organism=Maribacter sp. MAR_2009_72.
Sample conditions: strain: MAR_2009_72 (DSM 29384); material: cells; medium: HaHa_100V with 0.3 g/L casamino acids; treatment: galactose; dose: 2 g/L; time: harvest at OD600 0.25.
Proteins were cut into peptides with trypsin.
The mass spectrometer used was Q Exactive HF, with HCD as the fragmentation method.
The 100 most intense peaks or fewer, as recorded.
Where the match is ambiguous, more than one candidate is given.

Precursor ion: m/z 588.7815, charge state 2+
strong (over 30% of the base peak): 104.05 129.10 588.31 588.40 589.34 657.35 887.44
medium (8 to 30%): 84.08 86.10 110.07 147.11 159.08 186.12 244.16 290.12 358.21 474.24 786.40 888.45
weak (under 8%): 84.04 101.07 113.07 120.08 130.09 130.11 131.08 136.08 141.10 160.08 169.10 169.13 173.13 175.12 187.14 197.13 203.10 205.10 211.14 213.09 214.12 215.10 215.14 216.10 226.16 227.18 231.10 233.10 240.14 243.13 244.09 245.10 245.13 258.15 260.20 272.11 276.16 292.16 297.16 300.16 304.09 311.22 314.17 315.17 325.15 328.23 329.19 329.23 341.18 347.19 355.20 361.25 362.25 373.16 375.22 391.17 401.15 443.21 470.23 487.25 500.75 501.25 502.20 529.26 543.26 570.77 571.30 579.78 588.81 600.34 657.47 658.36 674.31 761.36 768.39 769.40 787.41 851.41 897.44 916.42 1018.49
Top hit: TGMTEGLENPK
Confidence: firm, 99%
Chemical formula: C48H81N13O19S | Share of listed intensity explained: 49% | Backbone bonds with an ion: 9 of 10 | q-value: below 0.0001 | Neutral mass: 1175.548 Da
Annotation: 84.04 Imm-E-H2O, 84.08 Imm-K-NH3, 86.10 Imm-L/I, 104.05 Imm-M, 129.10 y1-H2O, 130.09 y1-NH3, 130.11 y1-H2O M+1, 131.08 a2, 147.11 y1, 159.08 b2, 160.08 b2 M+1, 203.10 int. TE-CO, 205.10 int. MT-CO, 213.09 int. TE-H2O, 215.14 int. LE-CO, 216.10 int. EN-CO, 226.16 y2-H2O, 231.10 int. TE, 233.10 int. MT, 243.13 int. LE, 244.09 int. EN, 244.16 y2, 272.11 b3-H2O, 290.12 b3, 300.16 int. EGL, 329.19 y6++, 341.18 y3-NH3, 358.21 y3, 373.16 b4-H2O, 391.17 b4, 487.25 y4, 500.75 y9-H2O++, 501.25 y9-H2O++ M+1, 502.20 b5-H2O, 529.26 y10-H2O++, 579.78 prec-H2O++, 600.34 y5, 657.35 y6, 658.36 y6 M+1, 768.39 y7-H2O, 786.40 y7, 887.44 y8, 888.45 y8 M+1, 1018.49 y9